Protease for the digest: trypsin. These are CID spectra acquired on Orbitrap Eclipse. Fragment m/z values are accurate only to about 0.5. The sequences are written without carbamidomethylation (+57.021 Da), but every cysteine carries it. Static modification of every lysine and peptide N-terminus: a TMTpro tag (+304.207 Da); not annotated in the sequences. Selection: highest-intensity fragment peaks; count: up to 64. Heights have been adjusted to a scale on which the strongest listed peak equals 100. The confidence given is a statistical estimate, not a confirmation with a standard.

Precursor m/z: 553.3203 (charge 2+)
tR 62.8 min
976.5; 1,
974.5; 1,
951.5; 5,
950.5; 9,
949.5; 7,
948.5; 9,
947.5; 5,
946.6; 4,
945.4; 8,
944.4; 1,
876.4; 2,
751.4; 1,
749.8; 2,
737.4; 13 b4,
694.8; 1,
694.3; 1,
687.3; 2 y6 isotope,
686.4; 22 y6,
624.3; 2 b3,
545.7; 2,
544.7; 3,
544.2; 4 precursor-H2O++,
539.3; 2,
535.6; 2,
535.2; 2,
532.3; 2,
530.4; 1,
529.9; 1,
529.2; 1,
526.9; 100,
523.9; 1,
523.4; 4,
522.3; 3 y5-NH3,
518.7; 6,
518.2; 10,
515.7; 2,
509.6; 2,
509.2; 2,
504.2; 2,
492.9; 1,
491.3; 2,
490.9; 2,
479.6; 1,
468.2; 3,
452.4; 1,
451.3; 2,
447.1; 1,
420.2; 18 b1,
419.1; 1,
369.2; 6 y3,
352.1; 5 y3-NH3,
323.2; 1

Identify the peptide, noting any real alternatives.
DFGIPPR
Estimated confidence: fairly high, 95%

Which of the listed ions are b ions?
b1, b3 and b4.

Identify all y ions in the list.
y3 and y6.